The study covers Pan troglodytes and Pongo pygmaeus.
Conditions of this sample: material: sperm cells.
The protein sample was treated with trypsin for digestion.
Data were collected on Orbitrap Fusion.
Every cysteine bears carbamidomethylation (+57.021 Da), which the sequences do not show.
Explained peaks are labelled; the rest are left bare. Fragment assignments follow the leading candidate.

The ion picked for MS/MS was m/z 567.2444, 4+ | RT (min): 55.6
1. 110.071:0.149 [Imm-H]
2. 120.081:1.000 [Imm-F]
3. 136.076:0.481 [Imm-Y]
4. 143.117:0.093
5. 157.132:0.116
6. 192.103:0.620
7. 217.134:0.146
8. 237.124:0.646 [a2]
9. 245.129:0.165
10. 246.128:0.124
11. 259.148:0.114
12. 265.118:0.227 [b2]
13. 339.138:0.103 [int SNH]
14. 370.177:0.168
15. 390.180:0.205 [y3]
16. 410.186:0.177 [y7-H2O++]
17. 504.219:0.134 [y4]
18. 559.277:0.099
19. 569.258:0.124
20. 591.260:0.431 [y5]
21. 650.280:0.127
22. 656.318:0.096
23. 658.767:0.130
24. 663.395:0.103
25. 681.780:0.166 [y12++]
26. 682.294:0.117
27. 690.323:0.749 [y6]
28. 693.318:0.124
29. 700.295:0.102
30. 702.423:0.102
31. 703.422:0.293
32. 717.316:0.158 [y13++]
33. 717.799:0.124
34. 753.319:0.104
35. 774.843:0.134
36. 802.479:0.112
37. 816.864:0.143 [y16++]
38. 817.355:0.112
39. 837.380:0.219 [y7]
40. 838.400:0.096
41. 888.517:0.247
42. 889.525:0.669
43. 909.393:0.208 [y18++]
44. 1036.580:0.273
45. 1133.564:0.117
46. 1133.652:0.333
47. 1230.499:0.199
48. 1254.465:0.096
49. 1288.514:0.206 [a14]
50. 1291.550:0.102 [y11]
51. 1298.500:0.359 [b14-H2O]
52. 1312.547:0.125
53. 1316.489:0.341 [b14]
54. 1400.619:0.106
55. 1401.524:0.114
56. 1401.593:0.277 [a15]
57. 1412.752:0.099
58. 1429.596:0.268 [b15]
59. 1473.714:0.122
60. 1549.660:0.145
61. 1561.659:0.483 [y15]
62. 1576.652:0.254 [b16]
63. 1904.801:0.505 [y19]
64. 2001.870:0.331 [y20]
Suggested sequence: YTPSGQAGAAASESLFVSNHAY, carrying a potassium ion in place of a proton (+37.956 Da) at an undetermined site, probability 90%
Neutral mass: 2264.948 Da